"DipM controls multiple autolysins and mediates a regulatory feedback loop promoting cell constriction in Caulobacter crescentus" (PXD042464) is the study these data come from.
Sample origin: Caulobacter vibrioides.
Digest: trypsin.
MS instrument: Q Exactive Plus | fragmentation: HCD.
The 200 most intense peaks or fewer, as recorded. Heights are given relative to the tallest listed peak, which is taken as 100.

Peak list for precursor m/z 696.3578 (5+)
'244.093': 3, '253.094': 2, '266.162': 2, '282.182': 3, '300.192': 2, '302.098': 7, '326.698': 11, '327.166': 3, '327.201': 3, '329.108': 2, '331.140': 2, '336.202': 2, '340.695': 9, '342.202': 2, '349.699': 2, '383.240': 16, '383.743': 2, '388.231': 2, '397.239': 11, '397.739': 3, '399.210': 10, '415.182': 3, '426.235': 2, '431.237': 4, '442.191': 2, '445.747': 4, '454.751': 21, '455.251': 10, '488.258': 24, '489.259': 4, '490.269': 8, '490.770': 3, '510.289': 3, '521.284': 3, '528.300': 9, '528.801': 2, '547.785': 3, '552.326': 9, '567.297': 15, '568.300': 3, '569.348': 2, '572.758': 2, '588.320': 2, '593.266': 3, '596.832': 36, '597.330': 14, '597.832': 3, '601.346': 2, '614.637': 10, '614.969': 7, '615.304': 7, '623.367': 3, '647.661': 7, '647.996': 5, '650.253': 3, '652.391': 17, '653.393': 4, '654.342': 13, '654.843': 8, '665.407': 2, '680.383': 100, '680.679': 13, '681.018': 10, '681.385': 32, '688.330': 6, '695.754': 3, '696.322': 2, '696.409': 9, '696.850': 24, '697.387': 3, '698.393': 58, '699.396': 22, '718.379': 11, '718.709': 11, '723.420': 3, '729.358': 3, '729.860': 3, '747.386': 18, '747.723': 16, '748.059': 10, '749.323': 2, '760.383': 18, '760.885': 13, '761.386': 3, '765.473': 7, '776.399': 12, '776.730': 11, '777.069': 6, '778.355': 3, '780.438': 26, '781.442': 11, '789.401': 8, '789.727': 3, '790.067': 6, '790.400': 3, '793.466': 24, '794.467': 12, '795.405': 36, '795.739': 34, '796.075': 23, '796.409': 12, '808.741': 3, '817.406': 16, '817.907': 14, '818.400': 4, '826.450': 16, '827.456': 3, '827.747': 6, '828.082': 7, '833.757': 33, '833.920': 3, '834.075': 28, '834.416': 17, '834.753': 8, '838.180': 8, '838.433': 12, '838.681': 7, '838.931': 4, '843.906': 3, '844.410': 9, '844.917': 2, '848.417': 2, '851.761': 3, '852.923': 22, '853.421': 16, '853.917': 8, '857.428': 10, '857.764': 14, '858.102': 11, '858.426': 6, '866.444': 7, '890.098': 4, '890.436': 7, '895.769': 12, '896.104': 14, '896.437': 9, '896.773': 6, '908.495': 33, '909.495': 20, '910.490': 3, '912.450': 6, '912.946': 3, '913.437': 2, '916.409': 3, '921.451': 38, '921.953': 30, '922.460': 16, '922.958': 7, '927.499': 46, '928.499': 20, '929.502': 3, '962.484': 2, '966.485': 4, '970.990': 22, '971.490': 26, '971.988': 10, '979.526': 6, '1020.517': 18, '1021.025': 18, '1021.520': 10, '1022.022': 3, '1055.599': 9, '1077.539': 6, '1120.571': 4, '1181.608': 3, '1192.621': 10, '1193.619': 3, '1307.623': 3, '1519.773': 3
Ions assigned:
244.093 → int. ADG
253.094 → int. DH
266.162 → int. HK
282.182 → int. PAL
300.192 → int. SIV
302.098 → int. DAD
327.166 → int. TQP
336.202 → int. VVH
340.695 → b8++
342.202 → int. LLD
349.699 → y8++
388.231 → b9-H2O++
397.239 → b9++
397.739 → b9++ isotope
399.210 → b5
415.182 → int. LDAD
431.237 → y5
445.747 → b10-H2O++
454.751 → b10++
455.251 → b10++ isotope
488.258 → y6
489.259 → y6 isotope
490.269 → b11++
490.770 → b11++ isotope
510.289 → int. PALLD
528.300 → y11++
528.801 → y11++ isotope
547.785 → b12++
567.297 → b7
568.300 → b7 isotope
588.320 → y12-NH3++
593.266 → int. PDDHK
596.832 → y12++
597.330 → y12++ isotope
597.832 → y12++ 2nd isotope
601.346 → y7
614.637 → y18+++
614.969 → y18+++ isotope
615.304 → y18+++ 2nd isotope
647.661 → y19+++
647.996 → y19+++ isotope
652.391 → a8
653.393 → a8 isotope
654.342 → y13++
654.843 → y13++ isotope
680.383 → b8
680.679 → y20+++
681.018 → y20+++ isotope
681.385 → b8 isotope
698.393 → y8
699.396 → y8 isotope
718.379 → y21+++
718.709 → y21+++ isotope
747.386 → y22+++
747.723 → y22+++ isotope
748.059 → y22+++ 2nd isotope
760.383 → y15++
760.885 → y15++ isotope
761.386 → y15++ 2nd isotope
765.473 → a9
776.399 → y23+++
776.730 → y23+++ isotope
777.069 → y23+++ 2nd isotope
793.466 → b9
794.467 → b9 isotope
795.405 → y24+++
795.739 → y24+++ isotope
796.075 → y24+++ 2nd isotope
796.409 → y24+++ 3rd isotope
817.406 → y16++
817.907 → y16++ isotope
826.450 → y9
827.456 → y9 isotope
833.757 → y25+++
844.410 → y17-NH3++
844.917 → y17-NH3++ isotope
852.923 → y17++
853.421 → y17++ isotope
853.917 → y17++ 2nd isotope
857.428 → y26+++
857.764 → y26+++ isotope
858.102 → y26+++ 2nd isotope
895.769 → y27+++
896.104 → y27+++ isotope
896.437 → y27+++ 2nd isotope
896.773 → y27+++ 3rd isotope
908.495 → b10
909.495 → b10 isotope
912.450 → y18-H2O++
912.946 → y18-H2O++ isotope
921.451 → y18++
921.953 → y18++ isotope
922.460 → y18++ 2nd isotope
922.958 → y18++ 3rd isotope
927.499 → y10
928.499 → y10 isotope
929.502 → y10 2nd isotope
962.484 → y19-NH3++
970.990 → y19++
971.490 → y19++ isotope
971.988 → y19++ 2nd isotope
979.526 → b11
1020.517 → y20++
1021.025 → y20++ isotope
1021.520 → y20++ 2nd isotope
1022.022 → y20++ 3rd isotope
1055.599 → y11
1077.539 → b12-NH3
1120.571 → y22++
1307.623 → b15-H2O
1519.773 → y15
Likeliest peptide: GAGGRPALLDADGSSIVVHANPDDHKTQPIGGAGAR (firm)
Formula: C146H237N49O50
Theoretical neutral mass: 3476.7509 Da
Protein: Superoxide dismutase [Cu-Zn] (sodC, P20379)
Order taken from the database: G1-R5, P6-A7, P22-D23, G32-R36